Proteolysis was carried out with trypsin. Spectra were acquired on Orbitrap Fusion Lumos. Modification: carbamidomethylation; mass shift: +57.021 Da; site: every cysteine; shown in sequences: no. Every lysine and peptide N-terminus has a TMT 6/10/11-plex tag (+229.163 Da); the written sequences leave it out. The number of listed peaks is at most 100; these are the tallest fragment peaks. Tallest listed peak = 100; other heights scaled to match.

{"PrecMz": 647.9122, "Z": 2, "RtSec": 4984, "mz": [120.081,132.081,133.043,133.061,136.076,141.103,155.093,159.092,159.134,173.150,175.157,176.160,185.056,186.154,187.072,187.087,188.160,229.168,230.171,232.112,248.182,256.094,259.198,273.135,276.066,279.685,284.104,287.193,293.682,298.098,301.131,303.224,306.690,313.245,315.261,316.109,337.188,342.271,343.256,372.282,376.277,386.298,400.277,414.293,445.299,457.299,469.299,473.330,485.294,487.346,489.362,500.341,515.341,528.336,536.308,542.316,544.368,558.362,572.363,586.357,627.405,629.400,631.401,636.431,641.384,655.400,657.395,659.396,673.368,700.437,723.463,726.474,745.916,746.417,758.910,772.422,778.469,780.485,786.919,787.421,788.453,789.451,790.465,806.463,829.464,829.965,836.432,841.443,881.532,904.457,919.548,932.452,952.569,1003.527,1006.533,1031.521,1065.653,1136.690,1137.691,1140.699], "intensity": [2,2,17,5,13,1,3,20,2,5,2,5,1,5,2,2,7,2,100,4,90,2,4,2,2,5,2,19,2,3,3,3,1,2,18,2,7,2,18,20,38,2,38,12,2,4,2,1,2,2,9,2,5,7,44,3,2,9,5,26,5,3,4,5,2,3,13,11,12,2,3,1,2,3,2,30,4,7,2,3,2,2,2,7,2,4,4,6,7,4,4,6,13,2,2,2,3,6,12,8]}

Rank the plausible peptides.
IATGSFLK (0.99)

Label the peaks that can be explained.
120.081 (F immonium), 230.171 (cleaved tag), 315.261 (a(1)), 343.256 (b(1)), 376.277 (y(1)), 386.298 (a(2)), 414.293 (b(2)), 487.346 (a(3)), 489.362 (y(2)), 515.341 (b(3)), 544.368 (a(4)), 572.363 (b(4)), 631.401 (a(5)), 636.431 (y(3)), 641.384 (b(5)-H2O), 659.396 (b(5)), 723.463 (y(4)), 778.469 (a(6)), 780.485 (y(5)), 788.453 (b(6)-H2O), 806.463 (b(6)), 881.532 (y(6)), 919.548 (b(7)), 952.569 (y(7))

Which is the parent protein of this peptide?
Bifunctional phosphoribosylaminoimidazole carboxylase/phosphoribosylaminoimidazole succinocarboxamide synthetase (Paics, Q9DCL9), residues 103 to 110.

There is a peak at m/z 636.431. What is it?
Peak m/z 636.431 -> y(3): the last 3 residues (FLK), charge 1+.